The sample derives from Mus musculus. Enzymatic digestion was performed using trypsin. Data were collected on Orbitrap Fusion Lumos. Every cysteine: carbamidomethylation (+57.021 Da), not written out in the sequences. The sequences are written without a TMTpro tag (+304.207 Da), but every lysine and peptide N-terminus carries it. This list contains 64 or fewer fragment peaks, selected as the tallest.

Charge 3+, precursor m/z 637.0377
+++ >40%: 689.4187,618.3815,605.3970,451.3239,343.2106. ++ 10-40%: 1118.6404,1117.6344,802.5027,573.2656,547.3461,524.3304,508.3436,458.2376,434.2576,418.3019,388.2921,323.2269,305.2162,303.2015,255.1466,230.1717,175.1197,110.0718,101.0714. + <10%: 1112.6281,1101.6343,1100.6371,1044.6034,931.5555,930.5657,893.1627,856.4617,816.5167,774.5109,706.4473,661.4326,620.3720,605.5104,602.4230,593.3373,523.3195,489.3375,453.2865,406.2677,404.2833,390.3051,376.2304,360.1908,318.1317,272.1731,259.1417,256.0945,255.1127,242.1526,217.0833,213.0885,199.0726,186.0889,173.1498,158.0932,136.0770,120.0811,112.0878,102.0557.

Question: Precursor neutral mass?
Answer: 1908.091 Da; that is (m/z − 1.00728) times 3.

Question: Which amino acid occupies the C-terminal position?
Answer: Lysine, written K.

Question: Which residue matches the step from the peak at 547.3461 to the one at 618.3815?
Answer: Peak-to-peak difference 71.0354; matches alanine (A), residue mass 71.0371.

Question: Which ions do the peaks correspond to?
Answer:
b4: 689.4187
y3: 605.3970
b3: 618.3815
y1: 451.3239
y2: 508.3436
whole tag: 305.2162
b5: 802.5027
y3^2: 303.2015
b2: 547.3461
b1: 434.2576
imm. Q: 101.0714
y4: 706.4473
internal-SE: 217.0833
a5: 774.5109
internal-QG-28: 158.0932
internal-SE-18: 199.0726
b6: 930.5657
internal-QG: 186.0889
internal-LQ: 242.1526
imm. E: 102.0557
a1: 406.2677
internal-SET: 318.1317

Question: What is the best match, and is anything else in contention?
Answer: {"ELAALQGSETPGK": "99%"}

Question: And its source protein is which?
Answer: Muscarinic acetylcholine receptor M1 (Chrm1, P12657), residues 221 to 233.